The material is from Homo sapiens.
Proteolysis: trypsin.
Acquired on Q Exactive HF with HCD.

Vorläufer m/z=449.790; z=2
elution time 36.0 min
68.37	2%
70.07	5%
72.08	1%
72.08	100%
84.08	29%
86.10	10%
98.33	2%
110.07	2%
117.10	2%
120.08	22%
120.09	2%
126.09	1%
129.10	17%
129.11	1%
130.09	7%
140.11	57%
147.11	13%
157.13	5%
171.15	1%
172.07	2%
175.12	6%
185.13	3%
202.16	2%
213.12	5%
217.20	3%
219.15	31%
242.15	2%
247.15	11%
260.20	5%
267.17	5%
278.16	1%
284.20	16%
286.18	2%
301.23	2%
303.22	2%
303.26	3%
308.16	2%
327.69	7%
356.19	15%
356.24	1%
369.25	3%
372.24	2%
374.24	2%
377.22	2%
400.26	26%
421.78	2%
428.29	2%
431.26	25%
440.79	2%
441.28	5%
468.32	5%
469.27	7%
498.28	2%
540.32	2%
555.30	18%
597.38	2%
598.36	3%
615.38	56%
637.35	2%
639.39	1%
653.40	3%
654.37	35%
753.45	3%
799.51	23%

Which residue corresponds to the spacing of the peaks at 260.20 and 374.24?
The gap amounts to 114.04; the matching residue is asparagine (N) at residue mass 114.04.

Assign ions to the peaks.
147.11: y1, 260.20: y2, 374.24: y3, 431.26: y4, 615.38: y5, 799.51: y6, 400.26: y6²⁺, 284.20: b2, 468.32: b3, 129.10: y1-H2O, 130.09: y1-NH3, 598.36: y5-NH3, 267.17: b2-NH3, 440.79: precursor-H2O²⁺, 172.07: internal GN, 242.15: internal K[Propionyl]G, 356.19: internal K[Propionyl]GN, 369.25: internal K[Propionyl]K[Propionyl], 469.27: internal K[Propionyl]GNL, 72.08: immonium V, 84.08: immonium K-NH3, 86.10: immonium L/I

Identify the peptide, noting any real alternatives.
VK[Propionyl]K[Propionyl]GNLK
Probability: 90%
Alternative assignments: none close

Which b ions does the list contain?
b2 and b3.

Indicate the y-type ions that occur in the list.
y1, y2, y3, y4, y5 and y6.

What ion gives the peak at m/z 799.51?
mz=799.51; ion=y6; description=the last 6 residues (KKGNLK), charge 1+

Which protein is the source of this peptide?
Large ribosomal subunit protein eL6 (RPL6, Q02878), residues 27 to 33.